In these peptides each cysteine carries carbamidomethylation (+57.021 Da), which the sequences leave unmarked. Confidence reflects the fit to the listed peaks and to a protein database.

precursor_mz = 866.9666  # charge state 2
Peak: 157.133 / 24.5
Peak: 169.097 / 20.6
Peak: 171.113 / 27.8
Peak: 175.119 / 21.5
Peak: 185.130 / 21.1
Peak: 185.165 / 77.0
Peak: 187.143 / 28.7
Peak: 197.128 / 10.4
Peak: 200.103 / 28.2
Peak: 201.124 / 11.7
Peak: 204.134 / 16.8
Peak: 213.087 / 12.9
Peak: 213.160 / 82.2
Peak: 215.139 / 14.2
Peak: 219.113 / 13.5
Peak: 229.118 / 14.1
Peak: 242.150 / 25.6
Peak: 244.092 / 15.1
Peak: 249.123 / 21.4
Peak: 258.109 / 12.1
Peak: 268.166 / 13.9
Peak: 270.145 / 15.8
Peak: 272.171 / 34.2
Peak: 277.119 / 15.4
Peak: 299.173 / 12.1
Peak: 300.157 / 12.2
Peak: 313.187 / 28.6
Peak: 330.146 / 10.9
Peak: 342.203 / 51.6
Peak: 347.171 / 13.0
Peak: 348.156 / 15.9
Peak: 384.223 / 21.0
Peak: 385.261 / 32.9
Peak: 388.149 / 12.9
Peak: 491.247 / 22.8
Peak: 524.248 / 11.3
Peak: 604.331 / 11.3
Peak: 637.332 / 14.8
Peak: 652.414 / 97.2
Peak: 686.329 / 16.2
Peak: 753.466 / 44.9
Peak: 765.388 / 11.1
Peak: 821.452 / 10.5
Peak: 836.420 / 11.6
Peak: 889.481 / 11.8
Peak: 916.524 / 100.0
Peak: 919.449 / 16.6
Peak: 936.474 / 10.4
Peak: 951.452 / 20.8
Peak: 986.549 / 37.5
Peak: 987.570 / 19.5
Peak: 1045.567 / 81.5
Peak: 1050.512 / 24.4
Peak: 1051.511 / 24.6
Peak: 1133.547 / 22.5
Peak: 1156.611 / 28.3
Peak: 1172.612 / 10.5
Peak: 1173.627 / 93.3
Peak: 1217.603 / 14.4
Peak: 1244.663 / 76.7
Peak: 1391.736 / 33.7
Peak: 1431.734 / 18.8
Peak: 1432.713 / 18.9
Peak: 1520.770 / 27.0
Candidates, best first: {"LVEFAQEYTPAVLPR": "confident"}
Chemical formula: C81H125N19O23; Mass error: -0.5 ppm; Share of listed intensity explained: 61%; Observed mass: 1731.919 Da
Assigned peaks: y1 at 175.12 | y2 at 272.17 | y6 at 652.41 | y7 at 753.47 | y8 at 916.52 | y9 at 1045.57 | y10 at 1173.63 | y11 at 1244.66 | y12 at 1391.74 | y13 at 1520.77 | b2 at 213.16 | b3 at 342.20 | a2 at 185.17 | int(PA) at 169.10 | int(AV) at 171.11 | int(AQ) at 200.10 | int(VE-28) at 201.12 | int(FA) at 219.11 | int(VE) at 229.12 | int(EF-28) at 249.12 | int(QE) at 258.11 | int(PAV) at 268.17 | int(TPA) at 270.15 | int(EF) at 277.12 | int(EFA-18) at 330.15 | int(FAQ) at 347.17 | int(EFA) at 348.16
Probable co-eluting peptide: TIDNLHAADVTFQDAPATLIGTEGK/3 at m/z 866.77, with y2 at 204.13 | b2 at 215.14 | y5 at 491.25 | y6 at 604.33 | b7 at 765.39 | b8 at 836.42 | b9 at 951.45 | y10 at 986.55 | y12 at 1172.61

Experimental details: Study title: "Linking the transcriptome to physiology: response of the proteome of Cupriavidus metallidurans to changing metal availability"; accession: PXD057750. The biological material was derived from Cupriavidus metallidurans CH34. Conditions of this sample: medium: Tris-buffered mineral salt medium with sodium gluconate. The proteins were cleaved with trypsin. Run on Orbitrap Exploris 480, fragmented with HCD.